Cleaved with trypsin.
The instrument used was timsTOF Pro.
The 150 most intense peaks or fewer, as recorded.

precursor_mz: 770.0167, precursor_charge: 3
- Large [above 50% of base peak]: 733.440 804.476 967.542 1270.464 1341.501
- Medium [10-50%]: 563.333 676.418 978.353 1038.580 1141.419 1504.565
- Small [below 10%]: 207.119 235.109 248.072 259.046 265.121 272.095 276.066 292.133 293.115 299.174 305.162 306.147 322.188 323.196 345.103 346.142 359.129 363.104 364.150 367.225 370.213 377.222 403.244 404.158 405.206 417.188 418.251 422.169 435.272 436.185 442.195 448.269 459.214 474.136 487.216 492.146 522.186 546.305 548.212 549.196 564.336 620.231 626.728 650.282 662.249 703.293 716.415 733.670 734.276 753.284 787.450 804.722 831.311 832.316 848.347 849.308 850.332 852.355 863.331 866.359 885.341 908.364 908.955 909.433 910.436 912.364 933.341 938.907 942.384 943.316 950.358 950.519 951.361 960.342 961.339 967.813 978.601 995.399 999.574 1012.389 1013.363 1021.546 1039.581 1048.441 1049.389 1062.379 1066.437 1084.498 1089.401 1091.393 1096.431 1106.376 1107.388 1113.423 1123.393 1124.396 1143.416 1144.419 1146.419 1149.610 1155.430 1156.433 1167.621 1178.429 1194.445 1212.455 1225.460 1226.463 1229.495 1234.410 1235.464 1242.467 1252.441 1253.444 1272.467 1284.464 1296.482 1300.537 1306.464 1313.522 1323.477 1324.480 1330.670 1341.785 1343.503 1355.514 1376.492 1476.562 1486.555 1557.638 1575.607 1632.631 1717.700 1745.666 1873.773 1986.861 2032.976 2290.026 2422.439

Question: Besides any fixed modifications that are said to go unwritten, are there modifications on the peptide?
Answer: Yes, it carries carbamidomethylation on C2.

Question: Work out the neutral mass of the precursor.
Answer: 2307.028 Da, from (m/z − 1.00728) × 3.

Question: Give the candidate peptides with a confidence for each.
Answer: DC[Carbamidomethyl]SEKNDEYEAYAGLQLFR
Estimated probability: 99%

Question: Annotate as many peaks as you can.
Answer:
733.440 y6
804.476 y7
1341.501 b11
1270.464 b10
967.542 y8
978.353 b8
1141.419 b9
1038.580 y9
563.333 y4
1504.565 b12
676.418 y5
1575.607 b13
1167.621 y10
1324.480 b11-NH3
1253.444 b10-NH3
1242.467 a10
1632.631 b14
1113.423 a9
2032.976 y17
435.272 y3
1123.393 b9-H2O
1476.562 a12
1986.861 b17
961.339 b8-NH3
849.308 b7
950.358 a8
626.728 b10-H2O 2+
322.188 y2
662.249 b11-H2O 2+
1486.555 b12-H2O
1323.477 b11-H2O
492.146 b4
716.415 y6-NH3
293.115 internal EY
1873.773 b16
546.305 y4-NH3
276.066 b2
734.276 b6
620.231 b5
364.150 internal YEA
787.450 y7-NH3
1039.581 y9 M+1
1252.441 b10-H2O
474.136 b4-H2O
1149.610 y10-H2O
1330.670 y11
960.342 b8-H2O
363.104 b3
1124.396 b9-H2O M+1
564.336 y4 M+1
359.129 b6-NH3 2+
522.186 internal NDEY
951.361 a8 M+1
248.072 a2
292.133 internal YAG
950.519 y8-NH3
487.216 internal EKND
306.147 internal AYA
235.109 internal AY
265.121 internal EY-CO
370.213 internal AGLQ
1021.546 y9-NH3
367.225 y6 2+
908.955 y15 2+
346.142 internal YEA-H2O
418.251 y3-NH3
305.162 y2-NH3
299.174 internal GLQ